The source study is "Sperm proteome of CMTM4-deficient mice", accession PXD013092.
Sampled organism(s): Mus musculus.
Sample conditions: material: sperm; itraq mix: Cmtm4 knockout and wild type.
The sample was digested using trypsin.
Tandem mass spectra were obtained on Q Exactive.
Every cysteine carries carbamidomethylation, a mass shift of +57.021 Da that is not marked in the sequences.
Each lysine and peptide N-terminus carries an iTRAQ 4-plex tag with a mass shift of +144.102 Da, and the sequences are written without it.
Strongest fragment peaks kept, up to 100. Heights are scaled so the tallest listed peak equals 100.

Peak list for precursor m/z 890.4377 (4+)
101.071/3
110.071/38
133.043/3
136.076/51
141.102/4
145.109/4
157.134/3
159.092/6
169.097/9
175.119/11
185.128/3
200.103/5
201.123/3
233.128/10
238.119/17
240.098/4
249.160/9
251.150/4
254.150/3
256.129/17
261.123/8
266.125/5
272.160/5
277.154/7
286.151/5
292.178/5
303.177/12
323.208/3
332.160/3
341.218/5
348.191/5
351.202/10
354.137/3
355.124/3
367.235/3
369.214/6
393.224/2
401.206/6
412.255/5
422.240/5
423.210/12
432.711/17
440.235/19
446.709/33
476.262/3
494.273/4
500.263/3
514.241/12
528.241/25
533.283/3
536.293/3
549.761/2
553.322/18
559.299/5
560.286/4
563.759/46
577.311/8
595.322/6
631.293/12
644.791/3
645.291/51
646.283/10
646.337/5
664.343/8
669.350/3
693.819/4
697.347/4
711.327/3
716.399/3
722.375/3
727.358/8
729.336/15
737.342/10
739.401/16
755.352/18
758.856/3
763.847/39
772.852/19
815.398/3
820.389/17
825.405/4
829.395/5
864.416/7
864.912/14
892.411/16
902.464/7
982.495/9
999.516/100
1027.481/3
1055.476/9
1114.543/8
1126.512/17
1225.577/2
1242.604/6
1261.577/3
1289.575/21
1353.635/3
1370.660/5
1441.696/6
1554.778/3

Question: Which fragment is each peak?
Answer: 175.119 [y1]; 303.177 [y2]; 440.235 [y3]; 553.322 [y4]; 739.401 [y5]; 902.464 [y6]; 999.516 [y7]; 500.263 [y7^2]; 1114.543 [y8]; 1242.604 [y9]; 1370.660 [y10]; 1441.696 [y11]; 1554.778 [y12]; 292.178 [b1]; 393.224 [b2]; 494.273 [b3]; 595.322 [b4]; 755.352 [b5]; 892.411 [b6]; 446.709 [b6^2]; 1055.476 [b7]; 528.241 [b7^2]; 1126.512 [b8]; 563.759 [b8^2]; 1289.575 [b9]; 645.291 [b9^2]; 693.819 [b10^2]; 729.336 [b11^2]; 772.852 [b12^2]; 829.395 [b13^2]; 864.912 [b14^2]; 286.151 [y2-NH3]; 423.210 [y3-NH3]; 536.293 [y4-NH3]; 722.375 [y5-NH3]; 982.495 [y7-NH3]; 1225.577 [y9-NH3]; 1353.635 [y10-NH3]; 476.262 [b3-H2O]; 577.311 [b4-H2O]; 737.342 [b5-H2O]; 763.847 [b12-H2O^2]; 820.389 [b13-H2O^2]; 727.358 [a5]; 864.416 [a6]; 1027.481 [a7]; 1261.577 [a9]; 141.102 [int(PA-CO)]; 157.134 [int(LA-CO)]; 169.097 [int(PA)]; 185.128 [int(LA)]; 200.103 [int(AQ)]; 201.123 [int(SL)]; 233.128 [int(YP-CO)]; 238.119 [int(PAS-H2O)]; 249.160 [int(LY-CO)]; 251.150 [int(LH)]; 254.150 [int(ASL-H2O)]; 256.129 [int(PAS)]; 261.123 [int(YP)]; 266.125 [int(HQ)]; 272.160 [int(ASL)]; 277.154 [int(LY)]; 332.160 [int(AYP)]; 348.191 [int(ALY)]; 369.214 [int(PASL)]; 560.286 [int(PYWL)]; 697.347 [int(PYWLH)]; 825.405 [int(PYWLHQ)]; 101.071 [Imm-Q]; 110.071 [Imm-H]; 133.043 [Imm-C(cam)]; 136.076 [Imm-Y]; 159.092 [Imm-W]; 145.109 [intact tag]

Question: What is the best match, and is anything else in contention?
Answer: FTTTCHYAYPASLALYLAQQDPYWLHQR (prob. 0.99)

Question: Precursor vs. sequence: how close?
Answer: Using the theoretical m/z of 890.4401, one obtains an error of -2.7 ppm.

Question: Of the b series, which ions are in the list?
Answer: b1, b2, b3, b4, b5, b6, b7, b8, b9, b10, b11, b12, b13 and b14.